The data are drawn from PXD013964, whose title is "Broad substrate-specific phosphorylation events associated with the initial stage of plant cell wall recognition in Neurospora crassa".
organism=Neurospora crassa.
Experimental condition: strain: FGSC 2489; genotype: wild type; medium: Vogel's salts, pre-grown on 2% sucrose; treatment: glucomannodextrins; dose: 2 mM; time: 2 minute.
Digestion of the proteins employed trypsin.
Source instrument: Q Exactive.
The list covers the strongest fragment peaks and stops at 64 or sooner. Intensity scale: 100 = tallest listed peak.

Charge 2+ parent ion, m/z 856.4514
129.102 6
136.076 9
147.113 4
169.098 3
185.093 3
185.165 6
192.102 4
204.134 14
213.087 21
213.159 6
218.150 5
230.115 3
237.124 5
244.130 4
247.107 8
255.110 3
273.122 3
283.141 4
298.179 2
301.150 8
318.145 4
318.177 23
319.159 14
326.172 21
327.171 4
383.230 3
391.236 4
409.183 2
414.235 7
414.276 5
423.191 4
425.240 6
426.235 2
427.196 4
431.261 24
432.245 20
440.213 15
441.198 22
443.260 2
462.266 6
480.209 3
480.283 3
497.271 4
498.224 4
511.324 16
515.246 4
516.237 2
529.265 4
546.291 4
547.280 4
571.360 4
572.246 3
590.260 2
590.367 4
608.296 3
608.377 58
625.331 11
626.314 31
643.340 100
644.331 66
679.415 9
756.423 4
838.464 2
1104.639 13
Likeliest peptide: YTAGGSAPASAVAPPPVAK
Estimated probability: 90%
Alternatives: none found
Mods: none
Formula: C77H122N20O24
Calculated mass: 1710.8941 Da
Mass error: -3.4 ppm
Intensity explained: 24%
Cleavages seen: 7 of 18
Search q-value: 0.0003
From protein: Actin binding protein (NCU10073, Q7S016)
Protein's organism: Neurospora crassa
Measured neutral mass: 1710.888 Da
Order not fixed by the main ion series: Y1-A7, P8-V12, P16-V17
Annotated peaks: 129.102 y1-H2O, 136.076 immonium Y, 147.113 y1, 218.150 y2, 230.115 int(TAG), 237.124 a2, 247.107 b2-H2O, 273.122 int(AGGS), 318.145 b3-H2O, 391.236 int(PPPV), 414.276 y4, 426.235 int(PASAV), 497.271 int(PASAVA), 511.324 y5, 590.260 b7-H2O, 608.377 y6, 679.415 y7, 1104.639 y12